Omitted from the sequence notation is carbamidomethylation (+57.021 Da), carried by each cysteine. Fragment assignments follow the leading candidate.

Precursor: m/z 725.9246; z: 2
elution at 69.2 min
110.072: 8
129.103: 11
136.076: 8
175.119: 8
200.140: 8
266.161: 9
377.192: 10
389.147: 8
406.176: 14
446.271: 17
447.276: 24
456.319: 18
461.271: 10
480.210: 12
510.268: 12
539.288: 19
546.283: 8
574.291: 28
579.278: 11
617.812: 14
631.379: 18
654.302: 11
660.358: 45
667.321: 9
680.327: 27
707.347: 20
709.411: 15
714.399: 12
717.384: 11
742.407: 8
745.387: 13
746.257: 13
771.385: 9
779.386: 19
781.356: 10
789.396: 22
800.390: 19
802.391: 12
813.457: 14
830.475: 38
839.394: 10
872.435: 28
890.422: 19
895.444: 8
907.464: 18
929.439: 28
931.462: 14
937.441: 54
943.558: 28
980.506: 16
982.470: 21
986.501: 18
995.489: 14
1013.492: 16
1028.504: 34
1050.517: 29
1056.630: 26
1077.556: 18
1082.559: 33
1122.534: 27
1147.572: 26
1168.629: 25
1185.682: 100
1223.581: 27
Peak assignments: y4 (461.271) | y6 (631.379) | y8 (830.475) | y9 (943.558) | y11 (1185.682) | b2 (266.161) | y1-H2O (129.103) | y7-NH3 (742.407) | y8-NH3 (813.457) | b3-H2O (377.192) | imm(H) (110.072)
Best match: HKELLAQGLSNLK (almost certain)
PTMs: none; Calculated monoisotopic mass: 1449.8304 Da; Precursor error: +3.0 ppm; Order not shown by the fragments: H1-K2, E3-L4, A6-Q7, G8-L9, S10-K13

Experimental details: The study's record names Homo sapiens and Toxoplasma gondii RH. Experimental condition: strain: RH AP2XII-1 mAID / AP2XI-2 mAID; material: infected human foreskin fibroblast cells; genotype: AP2XII-1 and AP2XI-2 conditional double knockdown (auxin-inducible degron); treatment: indole-3-acetic acid (AP2 depletion); time: 48 h; medium: DMEM with 10% fetal bovine serum. For digestion, trypsin was used. The instrument used was Q Exactive HF.